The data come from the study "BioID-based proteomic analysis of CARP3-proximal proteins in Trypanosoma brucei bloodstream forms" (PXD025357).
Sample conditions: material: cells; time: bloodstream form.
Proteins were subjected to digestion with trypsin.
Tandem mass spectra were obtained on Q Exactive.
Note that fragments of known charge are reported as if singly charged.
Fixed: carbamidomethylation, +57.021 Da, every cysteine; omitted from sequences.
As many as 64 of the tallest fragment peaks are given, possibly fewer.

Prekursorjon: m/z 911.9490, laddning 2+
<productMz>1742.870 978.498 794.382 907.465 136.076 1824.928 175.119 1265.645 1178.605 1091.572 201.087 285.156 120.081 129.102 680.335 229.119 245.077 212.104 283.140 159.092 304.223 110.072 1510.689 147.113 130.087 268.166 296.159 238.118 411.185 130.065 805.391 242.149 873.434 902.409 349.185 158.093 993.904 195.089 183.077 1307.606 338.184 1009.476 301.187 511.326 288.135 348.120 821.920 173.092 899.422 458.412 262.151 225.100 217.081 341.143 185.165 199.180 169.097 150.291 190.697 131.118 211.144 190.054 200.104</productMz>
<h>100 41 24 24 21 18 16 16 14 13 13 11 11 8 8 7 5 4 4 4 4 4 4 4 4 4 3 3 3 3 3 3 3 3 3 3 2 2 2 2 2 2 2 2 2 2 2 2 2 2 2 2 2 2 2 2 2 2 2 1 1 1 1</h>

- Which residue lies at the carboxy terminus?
  Residue: arginine (R).

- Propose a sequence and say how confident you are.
  EALDESSLAINSMLSSR, 99%

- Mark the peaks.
    158.09 y1-NH3
  173.09 a2
  175.12 y1
  183.08 b2-H2O
  201.09 b2
  262.15 y2
  296.16 b3-H2O
  349.19 y3
  411.19 b4-H2O
  680.34 y6
  794.38 y7
  907.47 y8
  978.50 y9
  1091.57 y10
  1178.61 y11
  1265.65 y12

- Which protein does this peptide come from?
  Dynein heavy chain, putative (Tb03.27F10.490, Q57WX6), residues 1472 to 1488.